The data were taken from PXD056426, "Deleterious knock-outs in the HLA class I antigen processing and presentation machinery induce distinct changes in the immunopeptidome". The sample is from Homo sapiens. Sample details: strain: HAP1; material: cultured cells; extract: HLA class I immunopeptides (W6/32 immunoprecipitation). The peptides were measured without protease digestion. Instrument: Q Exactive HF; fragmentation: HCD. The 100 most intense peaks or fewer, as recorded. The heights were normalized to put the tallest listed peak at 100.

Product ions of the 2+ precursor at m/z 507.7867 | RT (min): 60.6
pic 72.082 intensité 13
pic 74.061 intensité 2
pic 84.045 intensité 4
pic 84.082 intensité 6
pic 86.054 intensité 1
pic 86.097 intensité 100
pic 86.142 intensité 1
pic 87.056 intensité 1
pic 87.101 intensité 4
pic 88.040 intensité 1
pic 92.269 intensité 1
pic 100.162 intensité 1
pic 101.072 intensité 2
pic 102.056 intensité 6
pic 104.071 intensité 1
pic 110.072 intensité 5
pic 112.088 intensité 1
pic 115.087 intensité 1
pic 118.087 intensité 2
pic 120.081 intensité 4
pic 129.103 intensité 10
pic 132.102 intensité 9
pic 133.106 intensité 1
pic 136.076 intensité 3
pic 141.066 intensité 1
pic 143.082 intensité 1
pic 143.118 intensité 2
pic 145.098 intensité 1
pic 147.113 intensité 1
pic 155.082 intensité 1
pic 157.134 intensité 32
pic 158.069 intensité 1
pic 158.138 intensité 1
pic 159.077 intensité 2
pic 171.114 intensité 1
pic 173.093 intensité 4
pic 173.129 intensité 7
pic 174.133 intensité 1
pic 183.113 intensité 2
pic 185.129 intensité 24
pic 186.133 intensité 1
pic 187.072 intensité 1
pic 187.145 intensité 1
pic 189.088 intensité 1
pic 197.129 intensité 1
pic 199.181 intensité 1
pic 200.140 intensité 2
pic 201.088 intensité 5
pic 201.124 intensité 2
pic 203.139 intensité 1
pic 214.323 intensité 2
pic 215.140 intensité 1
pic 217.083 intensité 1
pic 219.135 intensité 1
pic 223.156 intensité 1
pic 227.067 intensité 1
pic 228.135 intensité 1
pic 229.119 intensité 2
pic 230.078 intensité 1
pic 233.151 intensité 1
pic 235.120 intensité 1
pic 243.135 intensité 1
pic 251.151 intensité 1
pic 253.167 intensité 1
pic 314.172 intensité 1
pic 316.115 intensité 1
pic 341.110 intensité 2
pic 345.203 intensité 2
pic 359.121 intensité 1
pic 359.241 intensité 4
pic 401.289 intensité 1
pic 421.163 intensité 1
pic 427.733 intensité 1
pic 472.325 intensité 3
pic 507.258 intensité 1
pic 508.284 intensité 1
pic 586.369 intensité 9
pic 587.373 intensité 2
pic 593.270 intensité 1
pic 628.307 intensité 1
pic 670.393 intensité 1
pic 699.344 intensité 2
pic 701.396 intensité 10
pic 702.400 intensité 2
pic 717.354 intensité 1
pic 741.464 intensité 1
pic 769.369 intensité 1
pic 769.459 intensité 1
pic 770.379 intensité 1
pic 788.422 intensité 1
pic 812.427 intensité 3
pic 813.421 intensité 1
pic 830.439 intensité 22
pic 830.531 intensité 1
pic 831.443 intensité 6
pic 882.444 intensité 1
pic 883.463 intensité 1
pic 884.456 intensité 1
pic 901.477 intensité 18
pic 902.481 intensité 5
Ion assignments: y1 +L = 132.102, y2 +A = 203.139, y3 +R = 359.241, y4 +L = 472.325, y5 +N = 586.369, y6 +D = 701.396, y7 +E = 830.439, y8 +A = 901.477, b2 +IA = 185.129, b3 +E = 314.172, b7 = 812.427, b8 +A = 883.463, a2 = 157.134, int(AE-CO) = 173.093, int(NL-CO) = 200.140, int(AE) = 201.088, int(NL) = 228.135, int(DN) = 230.078, int(AED) = 316.115, int(EDN-H2O) = 341.110, int(EDN) = 359.121, imm. E-H2O = 84.045, imm. L/I = 86.097, imm. N = 87.056, imm. D = 88.040, imm. E = 102.056, imm. R-NH3 = 112.088, imm. L/I iso1 = 87.101, y1 iso1 = 133.106, a2 iso1 = 158.138, b2 iso1 = 186.133, y5 iso1 = 587.373, y6 iso1 = 702.400, y7 iso1 = 831.443, y8 iso1 = 902.481
Top hit: IAEDNLRAL
Probability: 0.98
Calculated mass: 1013.5506 Da
Mass error: +8.2 ppm
Intensity explained: 72%
Species: Homo sapiens
Neutral mass: 1013.559 Da